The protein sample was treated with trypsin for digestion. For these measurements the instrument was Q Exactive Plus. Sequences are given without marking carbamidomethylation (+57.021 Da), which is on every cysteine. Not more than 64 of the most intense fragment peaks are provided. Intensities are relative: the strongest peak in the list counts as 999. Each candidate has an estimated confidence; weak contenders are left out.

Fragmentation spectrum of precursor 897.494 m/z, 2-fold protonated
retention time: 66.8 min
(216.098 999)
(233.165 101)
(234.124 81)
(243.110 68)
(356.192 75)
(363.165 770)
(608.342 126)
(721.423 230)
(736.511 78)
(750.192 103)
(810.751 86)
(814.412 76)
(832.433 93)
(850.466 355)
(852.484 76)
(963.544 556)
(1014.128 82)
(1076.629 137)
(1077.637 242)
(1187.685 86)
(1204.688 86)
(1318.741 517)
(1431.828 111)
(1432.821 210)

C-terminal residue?
Lysine (K)

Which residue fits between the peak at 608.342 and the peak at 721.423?
Gap: 113.081 | Match: leucine or isoleucine (L/I) | Residue mass: 113.084

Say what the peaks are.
{"y5": 608.342, "y6": 721.423, "y7": 850.466, "y8": 963.544, "y9": 1076.629, "y10": 1204.688, "y11": 1318.741, "y12": 1431.828, "b2": 216.098, "b3": 363.165, "y10-NH3": 1187.685, "b7-NH3": 814.412, "int(NQ)": 243.110, "int(INQ)": 356.192}

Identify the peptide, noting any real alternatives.
#1 TNFINQLLELNSFLK (0.99)

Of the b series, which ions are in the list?
b2 and b3.

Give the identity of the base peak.
Peak at m/z 216.098, assigned b2: the first 2 residues (TN), charge 1+.

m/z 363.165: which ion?
The ion at m/z 363.165 is b3, corresponding to the first 3 residues (TNF), charge 1+.